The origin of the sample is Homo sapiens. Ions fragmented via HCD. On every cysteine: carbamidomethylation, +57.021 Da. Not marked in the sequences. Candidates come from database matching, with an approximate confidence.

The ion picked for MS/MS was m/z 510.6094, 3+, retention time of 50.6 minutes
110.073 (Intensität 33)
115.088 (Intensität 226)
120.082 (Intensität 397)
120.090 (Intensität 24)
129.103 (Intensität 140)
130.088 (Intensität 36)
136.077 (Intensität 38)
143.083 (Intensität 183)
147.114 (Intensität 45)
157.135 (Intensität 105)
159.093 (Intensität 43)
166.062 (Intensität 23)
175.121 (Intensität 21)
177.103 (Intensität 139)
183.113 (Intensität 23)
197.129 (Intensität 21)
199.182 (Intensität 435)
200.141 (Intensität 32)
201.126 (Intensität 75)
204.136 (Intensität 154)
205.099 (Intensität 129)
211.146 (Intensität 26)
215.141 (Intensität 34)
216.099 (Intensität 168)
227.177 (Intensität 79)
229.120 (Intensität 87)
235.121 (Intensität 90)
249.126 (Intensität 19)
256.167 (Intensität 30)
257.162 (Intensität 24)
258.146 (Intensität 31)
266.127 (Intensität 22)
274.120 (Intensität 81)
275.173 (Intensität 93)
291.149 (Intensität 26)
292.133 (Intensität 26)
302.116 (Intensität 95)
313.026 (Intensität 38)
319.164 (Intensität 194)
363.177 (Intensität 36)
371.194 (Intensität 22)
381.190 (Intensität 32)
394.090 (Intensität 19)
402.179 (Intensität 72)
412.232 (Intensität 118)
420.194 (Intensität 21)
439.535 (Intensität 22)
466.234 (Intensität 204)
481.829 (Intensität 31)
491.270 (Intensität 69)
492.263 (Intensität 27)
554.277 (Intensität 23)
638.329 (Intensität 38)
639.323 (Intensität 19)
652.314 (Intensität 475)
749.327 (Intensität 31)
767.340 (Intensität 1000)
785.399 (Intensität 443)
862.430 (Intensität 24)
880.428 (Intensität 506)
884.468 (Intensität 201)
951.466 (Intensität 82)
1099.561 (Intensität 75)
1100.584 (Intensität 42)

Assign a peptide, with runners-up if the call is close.
IIGFSQVFEPHQK
Certainty: confident

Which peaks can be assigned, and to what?
- imm(H), 110.073
- imm(F), 120.082
- y1-H2O+, 129.103
- y1-NH3+, 130.088
- y1+, 147.114
- a2+, 199.182
- b2+, 227.177
- y2-H2O+, 257.162
- y2-NH3+, 258.146
- internal-GFS-H2O, 274.120
- y2+, 275.173
- internal-GFS, 292.133
- internal-PHQ, 363.177
- y3+, 412.232
- y4-NH3+, 492.263
- y5+, 638.329
- y6+, 785.399
- y7+, 884.468
- y9+, 1099.561
- b10-H2O+, 1100.584

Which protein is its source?
Interleukin-17 receptor B (IL17RB, Q9NRM6), residues 216 to 228.

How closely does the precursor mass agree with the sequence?
The calculated m/z is 510.6085, so the error is +1.7 ppm.

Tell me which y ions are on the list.
y1, y2, y3, y5, y6, y7 and y9.

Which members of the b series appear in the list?
b2.